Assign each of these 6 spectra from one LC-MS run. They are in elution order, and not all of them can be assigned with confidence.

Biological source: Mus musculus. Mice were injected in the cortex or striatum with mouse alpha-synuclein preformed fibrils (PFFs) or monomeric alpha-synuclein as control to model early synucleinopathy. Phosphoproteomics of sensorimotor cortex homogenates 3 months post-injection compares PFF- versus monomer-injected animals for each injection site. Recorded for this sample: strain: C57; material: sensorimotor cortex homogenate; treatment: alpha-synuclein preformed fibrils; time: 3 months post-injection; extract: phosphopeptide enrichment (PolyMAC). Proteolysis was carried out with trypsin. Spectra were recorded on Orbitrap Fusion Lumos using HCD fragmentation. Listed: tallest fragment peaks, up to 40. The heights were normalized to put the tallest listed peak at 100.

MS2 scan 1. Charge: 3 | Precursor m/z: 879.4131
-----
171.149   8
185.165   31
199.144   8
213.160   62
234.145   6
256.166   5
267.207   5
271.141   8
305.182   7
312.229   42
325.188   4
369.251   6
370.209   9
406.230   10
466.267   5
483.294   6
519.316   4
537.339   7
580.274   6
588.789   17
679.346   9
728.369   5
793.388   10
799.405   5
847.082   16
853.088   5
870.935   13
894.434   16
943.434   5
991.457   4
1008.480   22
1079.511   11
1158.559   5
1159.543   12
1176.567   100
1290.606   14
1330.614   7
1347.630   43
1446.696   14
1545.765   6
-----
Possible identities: no peptide assigned
Observed mass: 2635.217 Da
Seems to contain ions of: VIVVGNPANTNC(cam)LTASK, 2+, precursor 879.47. Ions: b2 213.160, y2 234.145, y3 305.182, b3 312.229, y4 406.230, y5 519.316, y6 679.346, y7 793.388, y8 894.434, y9 1008.480, y10 1079.511, y11 1176.567, y12 1290.606, y13 1347.630, y14 1446.696, y15 1545.765

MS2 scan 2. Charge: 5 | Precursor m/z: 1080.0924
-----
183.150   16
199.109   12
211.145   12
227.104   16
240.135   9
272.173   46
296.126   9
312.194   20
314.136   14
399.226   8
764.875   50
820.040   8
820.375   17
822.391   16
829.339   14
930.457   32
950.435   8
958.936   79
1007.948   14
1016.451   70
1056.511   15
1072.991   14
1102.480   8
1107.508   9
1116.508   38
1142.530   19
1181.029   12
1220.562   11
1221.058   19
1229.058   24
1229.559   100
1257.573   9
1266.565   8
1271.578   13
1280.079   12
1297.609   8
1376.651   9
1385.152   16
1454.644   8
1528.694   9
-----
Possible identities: no peptide assigned
Observed mass: 5395.426 Da

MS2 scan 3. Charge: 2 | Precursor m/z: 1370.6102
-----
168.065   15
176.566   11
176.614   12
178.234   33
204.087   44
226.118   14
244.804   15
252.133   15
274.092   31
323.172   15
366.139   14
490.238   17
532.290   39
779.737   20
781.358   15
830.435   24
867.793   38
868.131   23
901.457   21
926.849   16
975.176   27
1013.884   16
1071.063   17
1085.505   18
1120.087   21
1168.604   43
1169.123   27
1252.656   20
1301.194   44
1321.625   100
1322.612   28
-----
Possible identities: no peptide assigned
Observed mass: 2739.206 Da

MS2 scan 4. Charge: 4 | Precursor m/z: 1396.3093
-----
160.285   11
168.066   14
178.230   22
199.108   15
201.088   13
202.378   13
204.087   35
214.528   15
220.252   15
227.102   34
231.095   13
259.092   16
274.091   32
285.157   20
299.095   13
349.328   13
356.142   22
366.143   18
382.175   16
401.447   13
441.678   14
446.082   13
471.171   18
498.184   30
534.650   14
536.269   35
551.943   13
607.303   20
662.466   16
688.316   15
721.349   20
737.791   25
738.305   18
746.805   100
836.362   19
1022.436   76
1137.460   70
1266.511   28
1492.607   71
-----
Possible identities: no confident match
Observed mass: 5581.208 Da

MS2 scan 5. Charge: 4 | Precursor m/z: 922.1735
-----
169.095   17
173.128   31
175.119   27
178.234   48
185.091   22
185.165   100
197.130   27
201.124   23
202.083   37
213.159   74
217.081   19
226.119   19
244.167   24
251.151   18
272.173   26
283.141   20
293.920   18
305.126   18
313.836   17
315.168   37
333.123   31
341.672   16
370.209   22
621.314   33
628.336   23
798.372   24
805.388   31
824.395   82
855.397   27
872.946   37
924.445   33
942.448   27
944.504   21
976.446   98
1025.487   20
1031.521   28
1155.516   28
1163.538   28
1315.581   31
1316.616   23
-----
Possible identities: unidentified
Observed mass: 3684.665 Da

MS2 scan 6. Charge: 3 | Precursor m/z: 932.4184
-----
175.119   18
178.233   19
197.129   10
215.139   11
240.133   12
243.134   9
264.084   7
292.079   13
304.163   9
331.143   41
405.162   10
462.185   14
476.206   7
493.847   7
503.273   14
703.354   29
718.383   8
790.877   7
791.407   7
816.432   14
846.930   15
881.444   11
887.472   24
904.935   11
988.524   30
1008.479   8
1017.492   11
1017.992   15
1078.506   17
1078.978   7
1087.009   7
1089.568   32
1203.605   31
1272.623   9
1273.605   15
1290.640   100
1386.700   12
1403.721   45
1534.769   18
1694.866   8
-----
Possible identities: no reliable match
Observed mass: 2794.233 Da
Seems to contain ions of: AVC(cam)MLSNTTAIAEAWAR, 2+, precursor 932.96. Ions: y1 175.119, b3 331.143, b4 462.185, y4 503.273, y6 703.354, y7 816.432, y8 887.472, y9 988.524, y10 1089.568, y11 1203.605, y12 1290.640, y13 1403.721, y14 1534.769